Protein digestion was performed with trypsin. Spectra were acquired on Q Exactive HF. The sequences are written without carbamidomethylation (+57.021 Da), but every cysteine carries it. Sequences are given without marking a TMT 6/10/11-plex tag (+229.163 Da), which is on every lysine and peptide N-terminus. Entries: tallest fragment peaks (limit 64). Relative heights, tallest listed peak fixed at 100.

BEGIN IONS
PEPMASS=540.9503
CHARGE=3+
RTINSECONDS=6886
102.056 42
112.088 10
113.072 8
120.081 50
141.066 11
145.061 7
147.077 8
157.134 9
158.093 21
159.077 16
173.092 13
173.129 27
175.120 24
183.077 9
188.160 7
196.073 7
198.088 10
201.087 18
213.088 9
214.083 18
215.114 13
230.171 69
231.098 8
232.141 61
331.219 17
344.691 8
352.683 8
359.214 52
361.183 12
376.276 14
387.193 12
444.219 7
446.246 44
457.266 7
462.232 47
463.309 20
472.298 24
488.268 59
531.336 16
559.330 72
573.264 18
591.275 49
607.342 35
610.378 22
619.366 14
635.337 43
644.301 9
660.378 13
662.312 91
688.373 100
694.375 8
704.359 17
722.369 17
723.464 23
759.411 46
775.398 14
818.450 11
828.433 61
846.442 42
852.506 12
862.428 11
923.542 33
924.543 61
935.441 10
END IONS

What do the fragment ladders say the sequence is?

Taking the precursor at m/z 540.9503 with its charge of 3+, we get a neutral mass of 1619.829 Da.

y series | from C-terminus | start H2O + H+ (19.018):
y1 175.120: +156.102 = R
y2 232.141: +57.021 = G
y3 361.183: +129.042 = E
y4 462.232: +101.049 = T
y5 591.275: +129.043 = E
y6 662.312: +71.037 = A
y7 775.398: +113.086 = L/I
y8 862.428: +87.030 = S
MH+ minus the last y ion: 758.41 = an unassigned stretch

b ions in order from the N-terminus, measured from a proton (1.007):
b1 359.214: +358.207 = tentatively E, after taking off the terminal +229.16
b2 446.246: +87.032 = S
b3 559.330: +113.084 = L/I
b4 688.373: +129.043 = E
b5 759.411: +71.038 = A
b6 846.442: +87.031 = S

Reading, N- to C-terminus: [358.207 Da]SLEASLAETEGR (unresolved stretches are given as masses). Any L could be I.

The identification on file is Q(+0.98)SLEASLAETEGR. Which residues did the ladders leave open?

358.207 Da is (+229.16)-Q(+0.98), whose residues add up to 358.206.
The peptide's calculated mass is 1619.821 Da.

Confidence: near certain, 99%
Identified fragments:
b4 688.373
y6 662.312
b3 559.330
cleaved tag 230.171
y2 232.141
b6-H2O 828.433
b1 359.214
y5 591.275
y4 462.232
b5 759.411
b2 446.246
E immonium 102.056
b6 846.442
y1 175.120
y1-NH3 158.093
int. EA 201.087
y5-H2O 573.264
a1 331.219
a3 531.336
int. AS 159.077
y7 775.398
a4 660.378
y2-NH3 215.114
int. EA-CO 173.092
y3 361.183
int. AS-H2O 141.066
y8 862.428
a6 818.450
R-NH3 immonium 112.088
y6-H2O 644.301
int. EA-H2O 183.077
int. ET-H2O 213.088
int. ET 231.098
y4-H2O 444.219